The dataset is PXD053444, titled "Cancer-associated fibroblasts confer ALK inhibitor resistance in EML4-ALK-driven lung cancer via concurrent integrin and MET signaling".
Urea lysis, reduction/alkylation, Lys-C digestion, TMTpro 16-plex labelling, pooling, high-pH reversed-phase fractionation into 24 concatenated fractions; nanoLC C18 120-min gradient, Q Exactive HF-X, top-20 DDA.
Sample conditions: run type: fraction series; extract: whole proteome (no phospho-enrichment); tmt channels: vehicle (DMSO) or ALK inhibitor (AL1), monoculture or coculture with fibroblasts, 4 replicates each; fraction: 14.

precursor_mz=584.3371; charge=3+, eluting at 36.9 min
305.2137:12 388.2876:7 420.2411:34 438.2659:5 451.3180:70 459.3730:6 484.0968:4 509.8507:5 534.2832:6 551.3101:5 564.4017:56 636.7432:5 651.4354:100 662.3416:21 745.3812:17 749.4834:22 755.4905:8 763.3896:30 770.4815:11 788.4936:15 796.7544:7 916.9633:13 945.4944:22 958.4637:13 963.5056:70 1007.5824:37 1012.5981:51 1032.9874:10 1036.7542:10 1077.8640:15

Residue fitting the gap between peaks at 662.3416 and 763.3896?
The match is threonine (T): gap 101.0480, residue mass 101.0477.

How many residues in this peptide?
The peptide has 10 residues.

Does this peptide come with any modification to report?
Yes; a TMTpro tag on the N-terminus and a TMTpro tag on K10.

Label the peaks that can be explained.
451.3180 is y1 +K[+304.2071], 564.4017 is y2 +L, 651.4354 is y3 +S, 788.4936 is y4 +H, 438.2659 is y5²⁺ +S, 420.2411 is b1 +[+304.2071]-D, 534.2832 is b2 +N, 662.3416 is b3 +Q, 763.3896 is b4 +T, 963.5056 is b6 +LS, 770.4815 is y4-H2O, 745.3812 is b4-H2O, 945.4944 is b6-H2O, 305.2137 is cleaved tag

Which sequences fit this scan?
[+304.2071]-DNQTLSHSLK[+304.2071]
How sure: 99%

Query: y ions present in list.
y1, y2, y3, y4 and y5.

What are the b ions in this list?
b1, b2, b3, b4 and b6.

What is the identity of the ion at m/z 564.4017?
What appears at m/z 564.4017 is y2, namely the last 2 residues (LK), charge 1+.

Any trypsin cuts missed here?
Missed sites: 0.